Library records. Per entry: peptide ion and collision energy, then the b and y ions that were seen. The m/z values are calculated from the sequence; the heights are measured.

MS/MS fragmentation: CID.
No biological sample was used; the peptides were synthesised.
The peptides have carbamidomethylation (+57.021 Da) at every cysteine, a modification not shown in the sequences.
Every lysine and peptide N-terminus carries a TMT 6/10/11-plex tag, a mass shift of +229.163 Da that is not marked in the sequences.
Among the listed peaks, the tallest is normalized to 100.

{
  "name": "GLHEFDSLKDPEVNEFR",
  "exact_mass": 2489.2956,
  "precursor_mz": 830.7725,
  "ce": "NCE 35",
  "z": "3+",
  "msms": [[287.192, 2, "b1"], [322.187, 8, "y2"], [400.276, 5, "b2"], [464.740, 2, "b6(2+)"], [503.235, 1, "y8(2+)"], [537.335, 4, "b3"], [565.273, 2, "y4"], [664.341, 9, "y5"], [666.377, 7, "b4"], [681.864, 3, "y9(2+)"], [738.406, 2, "y10(2+)"], [743.427, 12, "b9(2+)"], [781.922, 54, "y11(2+)"], [793.384, 5, "y6"], [800.940, 100, "b10(2+)"], [813.446, 17, "b5"], [839.436, 1, "y12(2+)"], [890.437, 88, "y7"], [912.970, 7, "y13(2+)"], [913.988, 12, "b12(2+)"], [928.473, 28, "b6"], [963.522, 4, "b13(2+)"], [977.491, 2, "y14(2+)"], [1005.464, 3, "y8"], [1015.505, 2, "b7"], [1020.544, 3, "b14(2+)"], [1046.021, 5, "y15(2+)"], [1085.065, 8, "b15(2+)"], [1102.563, 8, "y16(2+)"], [1128.589, 4, "b8"], [1158.599, 9, "b16(2+)"], [1485.847, 2, "b9"], [1600.874, 1, "b10"]]
}

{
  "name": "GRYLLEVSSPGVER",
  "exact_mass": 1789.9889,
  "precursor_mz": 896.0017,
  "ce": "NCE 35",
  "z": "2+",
  "msms": [[287.192, 2, "b1"], [304.162, 2, "y2"], [403.230, 6, "y3"], [415.722, 2, "y8(2+)"], [443.293, 10, "b2"], [460.251, 3, "y4"], [530.821, 2, "b7(2+)"], [536.785, 1, "y10(2+)"], [557.304, 17, "y5"], [574.337, 3, "b8(2+)"], [606.356, 6, "b3"], [644.336, 14, "y6"], [666.380, 2, "b10(2+)"], [694.890, 8, "b11(2+)"], [719.440, 4, "b4"], [731.368, 10, "y7"], [744.425, 100, "b12(2+)"], [752.910, 3, "y13(2+)"], [808.946, 39, "b13(2+)"], [830.437, 46, "y8"], [832.524, 14, "b5"], [959.479, 7, "y9"], [961.567, 39, "b6"], [1060.635, 10, "b7"], [1072.563, 8, "y10"], [1147.667, 11, "b8"], [1185.647, 11, "y11"], [1234.699, 14, "b9"], [1331.752, 6, "b10"], [1348.711, 26, "y12"], [1388.774, 13, "b11"], [1487.842, 7, "b12"], [1616.885, 43, "b13"]]
}

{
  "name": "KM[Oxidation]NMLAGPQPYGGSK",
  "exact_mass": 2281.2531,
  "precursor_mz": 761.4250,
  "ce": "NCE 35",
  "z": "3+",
  "msms": [[376.276, 3, "y1"], [419.237, 5, "y6(2+)"], [463.308, 2, "y2"], [490.277, 3, "b4(2+)"], [520.329, 4, "y3"], [531.793, 4, "y8(2+)"], [546.819, 7, "b5(2+)"], [560.303, 5, "y9(2+)"], [577.351, 14, "y4"], [582.338, 9, "b6(2+)"], [587.428, 2, "b1"], [595.822, 2, "y10(2+)"], [610.848, 11, "b7(2+)"], [659.375, 2, "b8(2+)"], [717.884, 2, "y12(2+)"], [723.404, 41, "b9(2+)"], [734.464, 20, "b2"], [740.414, 100, "y5"], [837.467, 52, "y6"], [853.462, 6, "b11(2+)"], [881.973, 3, "b12(2+)"], [910.484, 1, "b13(2+)"], [954.000, 1, "b14(2+)"], [965.525, 1, "y7"], [1062.578, 7, "y8"], [1092.631, 2, "b5"], [1119.600, 7, "y9"], [1163.668, 6, "b6"], [1190.637, 2, "y10"], [1220.690, 4, "b7"], [1445.801, 2, "b9"]]
}

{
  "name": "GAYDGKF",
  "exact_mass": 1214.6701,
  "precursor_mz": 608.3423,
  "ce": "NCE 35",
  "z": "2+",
  "msms": [[287.192, 6, "b1"], [358.229, 8, "b2"], [521.292, 8, "b3"], [523.344, 3, "y2"], [525.803, 29, "b6(2+)"], [580.366, 100, "y3"], [636.319, 97, "b4"], [693.341, 2, "b5"], [695.393, 10, "y4"], [858.456, 11, "y5"], [929.493, 6, "y6"]]
}

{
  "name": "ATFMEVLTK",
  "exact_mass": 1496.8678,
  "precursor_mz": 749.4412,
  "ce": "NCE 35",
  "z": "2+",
  "msms": [[301.207, 26, "b1"], [376.276, 44, "y1"], [402.255, 30, "b2"], [475.283, 2, "y6(2+)"], [477.323, 73, "y2"], [549.323, 40, "b3"], [590.407, 79, "y3"], [680.364, 48, "b4"], [689.476, 73, "y4"], [809.406, 100, "b5"], [818.518, 50, "y5"], [908.475, 90, "b6"], [949.559, 62, "y6"], [1021.559, 74, "b7"], [1096.627, 50, "y7"], [1122.607, 32, "b8"], [1197.675, 63, "y8"]]
}